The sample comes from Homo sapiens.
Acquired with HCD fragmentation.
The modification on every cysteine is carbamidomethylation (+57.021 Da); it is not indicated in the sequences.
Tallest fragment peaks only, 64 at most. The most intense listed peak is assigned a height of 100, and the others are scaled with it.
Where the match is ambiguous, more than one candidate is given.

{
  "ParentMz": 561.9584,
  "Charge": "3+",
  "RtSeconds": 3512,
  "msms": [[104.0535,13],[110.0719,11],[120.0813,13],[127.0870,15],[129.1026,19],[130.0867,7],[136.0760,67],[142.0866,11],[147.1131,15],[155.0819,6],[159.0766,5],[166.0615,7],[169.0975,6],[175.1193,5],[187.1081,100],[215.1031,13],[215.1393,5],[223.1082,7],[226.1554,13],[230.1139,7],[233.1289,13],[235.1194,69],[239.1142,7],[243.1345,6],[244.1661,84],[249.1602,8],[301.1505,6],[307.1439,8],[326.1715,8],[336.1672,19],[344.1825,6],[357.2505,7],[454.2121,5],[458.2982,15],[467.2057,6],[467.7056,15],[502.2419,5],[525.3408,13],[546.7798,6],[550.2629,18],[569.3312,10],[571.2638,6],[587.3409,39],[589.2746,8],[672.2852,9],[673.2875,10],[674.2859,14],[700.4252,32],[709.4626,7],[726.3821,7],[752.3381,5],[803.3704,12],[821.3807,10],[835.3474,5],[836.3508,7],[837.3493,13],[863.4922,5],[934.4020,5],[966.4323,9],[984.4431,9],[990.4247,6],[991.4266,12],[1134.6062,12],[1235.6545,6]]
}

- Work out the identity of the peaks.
  147.1131 y1 +K, 244.1661 y2 +P, 357.2505 y3 +L, 458.2982 y4 +T, 587.3409 y5 +E, 700.4252 y6 +I, 863.4922 y7 +Y, 1134.6062 y10 +PSS, 1235.6545 y11 +T, 215.1031 b2 +N[Deamidated]V, 550.2629 b5 +PHT, 821.3807 b8 +PSS, 984.4431 b9 +Y, 129.1026 y1-H2O, 130.0867 y1-NH3, 226.1554 y2-H2O, 569.3312 y5-H2O, 726.3821 y13-H2O++, 803.3704 b8-H2O, 966.4323 b9-H2O, 187.1081 a2, 215.1393 int(TL), 235.1194 int(PH), 239.1142 int(HT), 243.1345 int(IE), 326.1715 int(IET-H2O), 336.1672 int(PHT), 344.1825 int(IET), 110.0719 imm H, 136.0760 imm Y

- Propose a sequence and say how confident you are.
  N[Deamidated]VPHTPSSYIETLPK (near certain)